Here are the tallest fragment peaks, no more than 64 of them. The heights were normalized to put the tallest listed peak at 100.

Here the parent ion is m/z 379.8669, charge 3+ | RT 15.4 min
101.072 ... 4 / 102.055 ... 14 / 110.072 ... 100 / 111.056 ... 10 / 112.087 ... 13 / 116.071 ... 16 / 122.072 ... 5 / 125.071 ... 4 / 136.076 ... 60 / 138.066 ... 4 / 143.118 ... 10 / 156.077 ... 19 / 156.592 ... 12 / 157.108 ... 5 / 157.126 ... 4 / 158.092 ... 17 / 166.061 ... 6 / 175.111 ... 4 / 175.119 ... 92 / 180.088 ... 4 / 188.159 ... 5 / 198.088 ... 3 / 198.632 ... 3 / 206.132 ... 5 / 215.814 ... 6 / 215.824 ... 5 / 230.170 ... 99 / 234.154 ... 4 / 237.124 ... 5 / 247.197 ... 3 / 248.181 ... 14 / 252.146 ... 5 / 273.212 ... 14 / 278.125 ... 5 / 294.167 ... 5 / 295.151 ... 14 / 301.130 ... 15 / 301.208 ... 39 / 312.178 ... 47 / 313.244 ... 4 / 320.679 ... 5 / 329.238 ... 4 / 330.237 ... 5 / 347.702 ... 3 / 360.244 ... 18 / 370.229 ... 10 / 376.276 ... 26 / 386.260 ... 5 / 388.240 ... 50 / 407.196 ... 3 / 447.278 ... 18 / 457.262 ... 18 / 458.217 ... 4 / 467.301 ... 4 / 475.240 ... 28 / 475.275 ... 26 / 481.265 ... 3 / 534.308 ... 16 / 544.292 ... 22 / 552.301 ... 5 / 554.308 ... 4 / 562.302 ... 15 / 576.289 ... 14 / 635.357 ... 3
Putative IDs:
1. [+229.1629]-ASSSTYHR 0.99
PTMs: a TMT 6/10/11-plex tag on the N-terminus
Monoisotopic mass: 1136.5777 Da
Error: +1.0 ppm
Bond coverage: 7 of 7
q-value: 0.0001
Protein: MAP/microtubule affinity-regulating kinase 4 (Mark4, Q8CIP4)
Protein positions: 411-418
Precursor neutral mass: 1136.579 Da
Order not shown by the fragments: none
Annotation: 110.072 H immonium; 112.087 R-NH3 immonium; 136.076 Y immonium; 156.592 y2++; 157.108 y1-H2O; 158.092 y1-NH3; 175.119 y1; 230.170 whole tag; 273.212 a1; 294.167 y2-H2O; 295.151 y2-NH3; 301.130 internal YH; 301.208 b1; 312.178 y2; 360.244 a2; 370.229 b2-H2O; 388.240 b2; 447.278 a3; 457.262 b3-H2O; 458.217 y3-NH3; 475.240 y3; 475.275 b3; 534.308 a4; 544.292 b4-H2O; 562.302 b4; 576.289 y4

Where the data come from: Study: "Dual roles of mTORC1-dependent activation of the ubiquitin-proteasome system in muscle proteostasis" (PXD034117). Sample species: Mus musculus. The protease used was trypsin. The mass spectrometer used for acquisition was Q Exactive HF.